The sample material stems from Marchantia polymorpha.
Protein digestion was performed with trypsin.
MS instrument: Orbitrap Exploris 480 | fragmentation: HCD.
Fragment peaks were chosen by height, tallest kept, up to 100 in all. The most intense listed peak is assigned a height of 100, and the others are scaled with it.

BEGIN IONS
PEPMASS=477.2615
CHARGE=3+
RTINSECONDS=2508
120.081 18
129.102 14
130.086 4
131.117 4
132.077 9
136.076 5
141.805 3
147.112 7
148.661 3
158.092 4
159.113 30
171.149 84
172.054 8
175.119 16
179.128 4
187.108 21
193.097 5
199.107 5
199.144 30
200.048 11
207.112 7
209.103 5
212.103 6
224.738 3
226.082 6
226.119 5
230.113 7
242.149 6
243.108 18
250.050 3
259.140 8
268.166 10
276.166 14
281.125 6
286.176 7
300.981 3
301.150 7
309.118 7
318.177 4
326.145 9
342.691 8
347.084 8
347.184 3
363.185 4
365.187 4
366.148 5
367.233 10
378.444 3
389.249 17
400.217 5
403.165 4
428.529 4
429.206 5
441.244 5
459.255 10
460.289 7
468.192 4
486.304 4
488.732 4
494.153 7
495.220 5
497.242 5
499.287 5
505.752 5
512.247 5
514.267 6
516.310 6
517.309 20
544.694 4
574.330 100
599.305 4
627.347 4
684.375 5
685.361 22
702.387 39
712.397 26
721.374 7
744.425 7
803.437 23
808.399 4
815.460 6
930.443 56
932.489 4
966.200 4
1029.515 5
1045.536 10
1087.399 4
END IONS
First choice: VVSVNQTQGGAITR
Chance of being right: 99%
Monoisotopic mass: 1428.7685 Da; Precursor mass error: -4.1 ppm; Intensity explained: 59%; Bond coverage: 12 of 13; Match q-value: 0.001; Measured neutral mass: 1428.763 Da
Assigned peaks:
y1-17: 158.09
VS-28 internal: 159.11
a2: 171.15
y1: 175.12
VS internal: 187.11
b2: 199.14
QT-18 internal: 212.10
QT internal: 230.11
GAI internal: 242.15
NQ internal: 243.11
y2-17: 259.14
b3-18: 268.17
y2: 276.17
b3: 286.18
SVN internal: 301.15
y7-18^2: 342.69
b4-18: 367.23
y3: 389.25
VSVN internal: 400.22
SVNQ internal: 429.21
y4: 460.29
b5: 499.29
y10-18^2: 514.27
y5: 517.31
y6: 574.33
b6: 627.35
y7-18: 684.38
y7-17: 685.36
y7: 702.39
y8: 803.44
y10: 1045.54